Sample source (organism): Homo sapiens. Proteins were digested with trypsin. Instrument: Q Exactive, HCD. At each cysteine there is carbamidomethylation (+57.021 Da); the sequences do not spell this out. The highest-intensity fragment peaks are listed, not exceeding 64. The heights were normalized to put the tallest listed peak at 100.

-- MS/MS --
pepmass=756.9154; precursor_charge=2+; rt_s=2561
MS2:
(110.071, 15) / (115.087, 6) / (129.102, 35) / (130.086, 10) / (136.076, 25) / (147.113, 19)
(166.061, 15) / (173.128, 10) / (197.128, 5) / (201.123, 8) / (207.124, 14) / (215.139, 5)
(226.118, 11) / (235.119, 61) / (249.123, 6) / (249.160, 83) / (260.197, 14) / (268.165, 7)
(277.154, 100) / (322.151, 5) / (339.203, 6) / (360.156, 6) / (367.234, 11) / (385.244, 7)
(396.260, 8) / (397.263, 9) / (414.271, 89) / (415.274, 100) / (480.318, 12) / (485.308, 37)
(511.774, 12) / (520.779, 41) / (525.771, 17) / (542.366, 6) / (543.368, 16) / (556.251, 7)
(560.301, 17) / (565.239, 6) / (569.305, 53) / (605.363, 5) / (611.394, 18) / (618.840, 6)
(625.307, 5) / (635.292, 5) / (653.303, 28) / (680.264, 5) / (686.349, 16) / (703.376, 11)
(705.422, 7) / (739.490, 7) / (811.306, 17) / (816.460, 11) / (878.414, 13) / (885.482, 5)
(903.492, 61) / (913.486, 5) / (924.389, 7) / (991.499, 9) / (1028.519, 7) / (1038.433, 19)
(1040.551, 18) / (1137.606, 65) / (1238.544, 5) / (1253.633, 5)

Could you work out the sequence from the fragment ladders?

From precursor m/z 756.9154 and charge 2+, the neutral mass comes to 1511.816 Da.

y series (read from the C-terminus; start 19.018, water plus a proton):
y1 147.113: +128.095 = K
y2 260.197: +113.084 = L/I
y4 485.308: +225.111 = tentatively P + Q, order unknown
y? 703.376: +218.068 = tentatively A + M(+15.99), or M + S, order unknown
y? 816.460: +113.084 = L/I
y? 903.492: +87.032 = S
y? 1040.551: +137.059 = H
y? 1137.606: +97.055 = P
The last y ion falls 375.22 short of MH+, which corresponds to an unassigned stretch

b ions read from the N-terminal end; the starting point is a proton (1.007):
b2 277.154: +276.147 = tentatively L/I + Y, order unknown
b? 1028.519: +751.365 = an unassigned stretch
b? 1253.633: +225.114 = tentatively P + Q, order unknown
MH+ minus water minus the last b ion: 241.18 = tentatively K + L/I, order unknown

b 277.154 plus y 1137.606 differs from the neutral mass plus two protons by 99.07 = V

From these steps alone: [276.147 Da]VPHSL[218.068 Da][225.114 Da]LK. L is written for L/I.

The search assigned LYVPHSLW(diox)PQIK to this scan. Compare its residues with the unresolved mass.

Gap 276.147 -> LY (276.147)
Gap 218.068 -> W(diox) (218.069)
Gap 225.114 -> PQ (225.111)
Its calculated mass is 1511.814 Da, and the precursor gives 1511.816.

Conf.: very likely
Matched peaks: 110.071 is immonium H, 129.102 is y1-18, 130.086 is y1-17, 136.076 is immonium Y, 147.113 is y1, 173.128 is int(SL-28), 197.128 is int(VP), 201.123 is int(SL), 207.124 is int(PH-28), 226.118 is int(PQ), 235.119 is int(PH), 249.160 is a2, 260.197 is y2, 277.154 is b2, 322.151 is int(PHS), 339.203 is int(PQI), 485.308 is y4, 511.774 is y8-18^2+, 520.779 is y8^2+, 556.251 is int(HSLW(diox)), 560.301 is y9-18^2+, 569.305 is y9^2+, 618.840 is y10^2+, 653.303 is int(PHSLW(diox)), 686.349 is y5-17, 703.376 is y5, 816.460 is y6, 885.482 is y7-18, 903.492 is y7, 1028.519 is b8, 1040.551 is y8, 1137.606 is y9, 1253.633 is b10